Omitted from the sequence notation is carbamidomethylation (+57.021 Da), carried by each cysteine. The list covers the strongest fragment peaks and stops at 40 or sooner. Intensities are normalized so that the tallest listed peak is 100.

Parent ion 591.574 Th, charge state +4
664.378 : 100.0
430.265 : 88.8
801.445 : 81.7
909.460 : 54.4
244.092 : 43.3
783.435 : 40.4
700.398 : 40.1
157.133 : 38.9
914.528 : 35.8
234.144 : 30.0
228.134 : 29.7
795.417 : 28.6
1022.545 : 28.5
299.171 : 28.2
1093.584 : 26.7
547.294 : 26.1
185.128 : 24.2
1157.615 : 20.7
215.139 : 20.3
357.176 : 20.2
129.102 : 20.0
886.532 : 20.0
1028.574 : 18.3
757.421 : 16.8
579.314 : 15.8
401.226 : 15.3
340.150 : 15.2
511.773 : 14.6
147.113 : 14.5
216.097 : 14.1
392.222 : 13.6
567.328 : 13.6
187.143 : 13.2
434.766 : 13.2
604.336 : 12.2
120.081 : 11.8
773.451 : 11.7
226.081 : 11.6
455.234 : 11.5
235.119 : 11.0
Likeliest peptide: LSRLTETLNELALNMPHPVSK
Probability correct: 99%
Next best: none in contention
PTMs: none; Monoisotopic mass: 2362.2679 Da; Intensity explained: 94%; Cleavages seen: 14 of 20; Order not shown by the fragments: L1-E6, P18-V19
Marked peaks:
129.102: y1-H2O
147.113: y1
157.133: internal LA-CO
185.128: internal LA
187.143: internal LT-CO
215.139: internal LT
216.097: internal NE-CO
226.081: internal NE-H2O
228.134: internal LN
234.144: y2
235.119: internal PH
244.092: internal NE
299.171: internal ALN
357.176: internal LNE
392.222: b7-H2O(2+)
401.226: b7(2+)
430.265: y4
455.234: y8(2+)
511.773: y9(2+)
547.294: y10(2+)
567.328: y5
579.314: b10(2+)
664.378: y6
700.398: b6
773.451: a7
783.435: b7-H2O
795.417: y7
801.445: b7
886.532: a8
909.460: y8
914.528: b8
1022.545: y9
1028.574: b9
1093.584: y10
1157.615: b10

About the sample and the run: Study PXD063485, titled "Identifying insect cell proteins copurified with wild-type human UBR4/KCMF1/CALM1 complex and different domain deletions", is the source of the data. Sampled organism(s): Trichoplusia ni. The enzyme used for digestion was trypsin. Which instrument and fragmentation? Orbitrap Exploris 480 and HCD.